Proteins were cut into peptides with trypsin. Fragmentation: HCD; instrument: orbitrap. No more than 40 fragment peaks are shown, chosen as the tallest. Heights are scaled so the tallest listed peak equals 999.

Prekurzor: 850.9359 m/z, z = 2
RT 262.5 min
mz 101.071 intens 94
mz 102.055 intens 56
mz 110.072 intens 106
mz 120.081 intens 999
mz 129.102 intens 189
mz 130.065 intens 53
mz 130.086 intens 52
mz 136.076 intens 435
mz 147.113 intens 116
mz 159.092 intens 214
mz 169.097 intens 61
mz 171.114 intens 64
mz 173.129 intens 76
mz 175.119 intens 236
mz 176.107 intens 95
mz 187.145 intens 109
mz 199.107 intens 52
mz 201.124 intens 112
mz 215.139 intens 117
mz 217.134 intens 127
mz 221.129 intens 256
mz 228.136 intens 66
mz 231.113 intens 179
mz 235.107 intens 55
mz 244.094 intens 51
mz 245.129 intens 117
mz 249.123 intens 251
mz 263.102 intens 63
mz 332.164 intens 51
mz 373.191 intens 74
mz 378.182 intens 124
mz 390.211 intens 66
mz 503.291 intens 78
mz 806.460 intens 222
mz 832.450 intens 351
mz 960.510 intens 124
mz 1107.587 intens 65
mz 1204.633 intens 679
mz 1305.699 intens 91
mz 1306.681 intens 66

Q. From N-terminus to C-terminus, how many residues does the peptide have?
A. Peptide length = 15 residues.

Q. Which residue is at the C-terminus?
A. Arginine (R).

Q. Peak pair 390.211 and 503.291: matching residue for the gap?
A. The gap equals 113.080 and corresponds to leucine or isoleucine (L/I), which has a residue mass of 113.084.

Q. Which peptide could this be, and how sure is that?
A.
1. FTFTPFQSLELGASR (confidence 0.99)

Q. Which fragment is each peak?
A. Imm-Q 101.071; Imm-E 102.055; Imm-F 120.081; LG internal 171.114; SL-CO internal 173.129; y1 175.119; TP internal 199.107; SL internal 201.124; a2 221.129; b2-H2O 231.113; y2-NH3 245.129; b2 249.123; b3-H2O 378.182; y4 390.211; y5 503.291; y8 832.450; y9 960.510; y10 1107.587; y11 1204.633; y12 1305.699